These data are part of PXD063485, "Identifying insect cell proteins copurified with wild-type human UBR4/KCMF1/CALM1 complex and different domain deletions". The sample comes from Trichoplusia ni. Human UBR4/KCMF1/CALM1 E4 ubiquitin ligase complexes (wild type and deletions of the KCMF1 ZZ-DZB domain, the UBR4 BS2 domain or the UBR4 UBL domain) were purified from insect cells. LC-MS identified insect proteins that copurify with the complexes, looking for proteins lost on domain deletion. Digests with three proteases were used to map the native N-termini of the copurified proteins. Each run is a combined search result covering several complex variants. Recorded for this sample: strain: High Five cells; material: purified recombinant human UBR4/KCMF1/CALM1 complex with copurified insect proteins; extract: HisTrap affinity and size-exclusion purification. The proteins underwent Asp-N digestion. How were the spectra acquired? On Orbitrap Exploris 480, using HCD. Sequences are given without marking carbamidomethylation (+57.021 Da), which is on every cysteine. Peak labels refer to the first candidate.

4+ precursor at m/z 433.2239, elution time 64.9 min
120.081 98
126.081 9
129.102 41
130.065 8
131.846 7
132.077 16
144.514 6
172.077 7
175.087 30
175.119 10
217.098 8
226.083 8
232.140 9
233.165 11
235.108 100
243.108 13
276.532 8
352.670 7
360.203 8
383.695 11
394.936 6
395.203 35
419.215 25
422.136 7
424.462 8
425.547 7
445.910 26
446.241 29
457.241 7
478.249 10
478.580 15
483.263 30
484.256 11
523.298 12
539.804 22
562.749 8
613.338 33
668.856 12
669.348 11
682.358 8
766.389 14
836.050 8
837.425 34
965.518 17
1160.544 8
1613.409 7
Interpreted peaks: a2 at 235.108 | imm. F at 120.081 | y3 at 395.203 | y7 at 837.425 | y10 2+ at 613.338 | y8 2+ at 483.263 | y7 2+ at 419.215 | y9 2+ at 539.804 | y8 at 965.518 | y6 at 766.389 | int(NQ) at 243.108 | y4 at 523.298 | y11-NH3 2+ at 668.856 | y6 2+ at 383.695 | y1 at 175.119 | y2 at 232.140 | y9 3+ at 360.203
Best match: DFNQFIKANEKYGR 99%
PTMs: none | Molecular formula: C78H116N22O23 | Calculated mass: 1728.8584 Da | Error: +4.7 ppm | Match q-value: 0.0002 | Protein match: Chromatin-remodeling complex ATPase chain Iswi isoform X1 (LOC113508326, A0A7E5X3T9) | Residues: 809-822 | Organism: Trichoplusia ni | Measured neutral mass: 1728.866 Da | Order not shown by the fragments: D1-Q4, N9-E10